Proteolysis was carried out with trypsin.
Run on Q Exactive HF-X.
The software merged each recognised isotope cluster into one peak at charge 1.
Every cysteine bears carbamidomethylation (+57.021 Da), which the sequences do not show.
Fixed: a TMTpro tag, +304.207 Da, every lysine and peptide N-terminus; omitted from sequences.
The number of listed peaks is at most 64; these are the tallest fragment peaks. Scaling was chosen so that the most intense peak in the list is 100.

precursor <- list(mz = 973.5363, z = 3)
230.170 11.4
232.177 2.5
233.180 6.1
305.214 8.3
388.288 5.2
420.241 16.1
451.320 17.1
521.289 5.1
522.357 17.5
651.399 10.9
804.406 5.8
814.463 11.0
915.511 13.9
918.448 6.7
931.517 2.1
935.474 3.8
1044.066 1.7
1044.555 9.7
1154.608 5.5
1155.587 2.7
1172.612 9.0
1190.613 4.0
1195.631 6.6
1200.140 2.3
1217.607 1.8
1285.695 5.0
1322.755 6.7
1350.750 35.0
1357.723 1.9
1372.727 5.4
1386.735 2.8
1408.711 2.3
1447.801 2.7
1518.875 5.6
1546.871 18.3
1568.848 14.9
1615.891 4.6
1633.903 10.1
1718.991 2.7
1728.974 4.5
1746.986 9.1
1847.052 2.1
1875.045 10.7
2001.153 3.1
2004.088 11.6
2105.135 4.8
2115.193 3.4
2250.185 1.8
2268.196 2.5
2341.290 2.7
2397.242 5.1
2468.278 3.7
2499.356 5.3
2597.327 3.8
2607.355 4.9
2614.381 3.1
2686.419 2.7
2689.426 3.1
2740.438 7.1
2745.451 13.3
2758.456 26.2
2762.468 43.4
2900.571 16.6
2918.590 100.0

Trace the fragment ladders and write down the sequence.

The precursor at m/z 973.5363, charge 3+, has a neutral mass of 2917.587 Da.

Reading the y ions from the C-terminus, with water plus a proton (19.018) as the start:
y1 451.320: +432.302 = K(+304.21)
y2 522.357: +71.037 = A
y3 651.399: +129.042 = E
y4 814.463: +163.064 = Y
y5 915.511: +101.048 = T
y6 1044.555: +129.044 = E
y7 1172.612: +128.057 = Q
y8 1285.695: +113.083 = L/I
y9 1372.727: +87.032 = S
y11 1568.848: +196.121 = a gap (could be P + V, in either order)
y12 2001.153: +432.305 = K(+304.21)
y13 2115.193: +114.040 = N
y15 2341.290: +226.097 = a gap (could be E + P, in either order)
y17 2499.356: +158.066 = a gap (could be A + S, or G + T, in either order)
Last y ion to whole peptide (MH+): 419.24 = D with the terminal +304.21

b series, read from the N-terminus, beginning at a proton (1.007):
b1 420.241: +419.234 = D with the terminal +304.21
b2 521.289: +101.048 = T
b(n) 804.406: +283.117 = a gap (could be P + W, in either order)
b(n) 918.448: +114.042 = N
b(n) 1350.750: +432.302 = K(+304.21)
b(n) 1447.801: +97.051 = P
b(n) 1546.871: +99.070 = V
b(n) 1633.903: +87.032 = S
b(n) 1746.986: +113.083 = L/I
b(n) 1875.045: +128.059 = Q
b(n) 2004.088: +129.043 = E
b(n) 2105.135: +101.047 = T
b(n) 2268.196: +163.061 = Y
b(n) 2397.242: +129.046 = E
b(n) 2468.278: +71.036 = A
Remaining mass between the last b ion and MH+ - H2O: 432.31 = K(+304.21)

The complement of y 2341.290 lies 57.02 from b 521.289: G

Reading, N- to C-terminus: DTG[226.097 Da]NKPVSLQETYEAK (unresolved stretches are given as masses). Mass does not tell L from I, so L stands for either.

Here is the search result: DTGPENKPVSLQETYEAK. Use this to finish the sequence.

226.097 Da is PE, whose residues add up to 226.095.
Peptide mass: 2917.585 Da (calculated).

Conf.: secure
Fragment annotation: 305.214 (cleaved tag); 420.241 (b1); 451.320 (y1); 521.289 (b2); 522.357 (y2); 651.399 (y3); 804.406 (b5); 814.463 (y4); 915.511 (y5); 918.448 (b6); 1044.066 (b14-H2O^2); 1044.555 (y6); 1154.608 (y7-H2O); 1155.587 (y7-NH3); 1172.612 (y7); 1190.613 (b16-NH3^2); 1285.695 (y8); 1322.755 (a7); 1350.750 (b7); 1372.727 (y9); 1447.801 (b8); 1518.875 (a9); 1546.871 (b9); 1568.848 (y11); 1615.891 (b10-H2O); 1633.903 (b10); 1718.991 (a11); 1728.974 (b11-H2O); 1746.986 (b11); 1847.052 (a12); 1875.045 (b12); 2001.153 (y12); 2004.088 (b13); 2105.135 (b14); 2115.193 (y13); 2250.185 (b15-H2O); 2268.196 (b15); 2341.290 (y15); 2397.242 (b16); 2468.278 (b17); 2499.356 (y17); 2918.590 (precursor)